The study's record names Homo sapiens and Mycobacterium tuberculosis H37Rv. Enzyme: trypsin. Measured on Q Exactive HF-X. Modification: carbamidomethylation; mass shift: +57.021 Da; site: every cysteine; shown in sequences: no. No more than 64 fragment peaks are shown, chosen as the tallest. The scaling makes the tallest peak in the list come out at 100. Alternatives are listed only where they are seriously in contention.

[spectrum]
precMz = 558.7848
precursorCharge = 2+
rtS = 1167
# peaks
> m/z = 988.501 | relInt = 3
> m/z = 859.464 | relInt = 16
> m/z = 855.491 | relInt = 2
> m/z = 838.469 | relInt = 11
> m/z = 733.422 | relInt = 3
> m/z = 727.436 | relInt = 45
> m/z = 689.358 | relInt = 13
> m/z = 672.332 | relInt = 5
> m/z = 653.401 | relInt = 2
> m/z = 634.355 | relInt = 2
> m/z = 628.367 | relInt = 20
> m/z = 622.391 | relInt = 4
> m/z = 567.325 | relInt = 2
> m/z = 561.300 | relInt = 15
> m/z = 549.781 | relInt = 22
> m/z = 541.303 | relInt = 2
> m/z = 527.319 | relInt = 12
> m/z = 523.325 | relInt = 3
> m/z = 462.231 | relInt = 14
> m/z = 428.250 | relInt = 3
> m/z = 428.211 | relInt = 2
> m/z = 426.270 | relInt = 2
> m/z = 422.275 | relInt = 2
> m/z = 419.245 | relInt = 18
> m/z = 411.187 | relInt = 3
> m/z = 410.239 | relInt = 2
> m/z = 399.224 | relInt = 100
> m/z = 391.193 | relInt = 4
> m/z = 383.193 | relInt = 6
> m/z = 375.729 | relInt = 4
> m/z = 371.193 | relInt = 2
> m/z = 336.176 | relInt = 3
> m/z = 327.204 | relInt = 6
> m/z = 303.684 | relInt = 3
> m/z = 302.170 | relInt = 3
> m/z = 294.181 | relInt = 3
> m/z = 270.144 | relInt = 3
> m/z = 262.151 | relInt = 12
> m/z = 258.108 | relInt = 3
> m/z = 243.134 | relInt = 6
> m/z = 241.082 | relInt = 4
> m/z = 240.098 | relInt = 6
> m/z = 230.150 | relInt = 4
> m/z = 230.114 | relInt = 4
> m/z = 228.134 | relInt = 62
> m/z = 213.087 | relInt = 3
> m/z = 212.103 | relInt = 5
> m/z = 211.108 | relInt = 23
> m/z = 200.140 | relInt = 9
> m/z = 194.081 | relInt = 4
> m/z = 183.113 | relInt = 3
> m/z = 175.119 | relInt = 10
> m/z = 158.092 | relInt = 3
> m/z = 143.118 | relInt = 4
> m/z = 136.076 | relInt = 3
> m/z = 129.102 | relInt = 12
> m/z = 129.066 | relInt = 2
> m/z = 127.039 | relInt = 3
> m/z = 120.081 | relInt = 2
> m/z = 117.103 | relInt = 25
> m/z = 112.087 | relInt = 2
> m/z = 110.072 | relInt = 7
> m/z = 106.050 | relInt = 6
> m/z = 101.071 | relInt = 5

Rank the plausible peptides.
{"QEGLQVAESR": "almost certain"}

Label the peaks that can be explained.
175.119 (y1), 262.151 (y2), 391.193 (y3), 462.231 (y4), 561.300 (y5), 689.358 (y6), 859.464 (y8), 988.501 (y9), 258.108 (b2), 428.211 (b4), 158.092 (y1-NH3), 672.332 (y6-NH3), 336.176 (y6-H2O²⁺), 240.098 (b2-H2O), 241.082 (b2-NH3), 411.187 (b4-NH3), 101.071 (a1), 230.114 (a2), 549.781 (p-H2O²⁺), 112.087 (imm. R-NH3)

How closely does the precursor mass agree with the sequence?
By calculation the m/z is 558.7858, which means an error of -1.8 ppm.

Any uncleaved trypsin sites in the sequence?
No site was missed.

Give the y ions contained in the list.
y1, y2, y3, y4, y5, y6, y8 and y9.